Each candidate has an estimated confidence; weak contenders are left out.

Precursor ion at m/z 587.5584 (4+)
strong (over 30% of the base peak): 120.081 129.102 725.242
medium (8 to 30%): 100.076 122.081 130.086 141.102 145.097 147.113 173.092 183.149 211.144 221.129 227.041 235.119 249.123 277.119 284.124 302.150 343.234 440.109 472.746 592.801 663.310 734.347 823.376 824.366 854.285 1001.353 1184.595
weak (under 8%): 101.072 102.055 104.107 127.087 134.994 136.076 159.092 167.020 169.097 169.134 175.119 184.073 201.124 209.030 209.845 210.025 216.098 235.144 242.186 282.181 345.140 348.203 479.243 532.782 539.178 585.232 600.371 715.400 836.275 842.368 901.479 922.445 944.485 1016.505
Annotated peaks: 147.113: y1 | 343.234: y3 | 600.371: y5 | 715.400: y6 | 901.479: y7 | 1016.505: y8 | 1184.595: y10 | 592.801: y10++ | 242.186: b2 | 532.782: b9++ | 129.102: y1-H2O | 130.086: y1-NH3 | 101.072: imm(Q) | 102.055: imm(E) | 159.092: imm(W)
Likeliest peptide: LKPHLMSQEVPADWDKEPVK
Probability: 90%
PTMs: none; Monoisotopic mass: 2346.2042 Da; Mass error: +0.1 ppm; Matched intensity: 31%; Backbone bonds with an ion: 9 of 19; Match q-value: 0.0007

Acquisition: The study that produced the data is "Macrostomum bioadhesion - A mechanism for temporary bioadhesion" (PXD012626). Sample origin: Macrostomum lignano. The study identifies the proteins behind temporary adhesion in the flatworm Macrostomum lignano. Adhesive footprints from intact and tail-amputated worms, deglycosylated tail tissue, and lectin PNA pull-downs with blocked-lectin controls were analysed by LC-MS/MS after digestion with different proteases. The sample: strain: DV1. Digest: trypsin. Instrument: Q Exactive (fragmentation by HCD).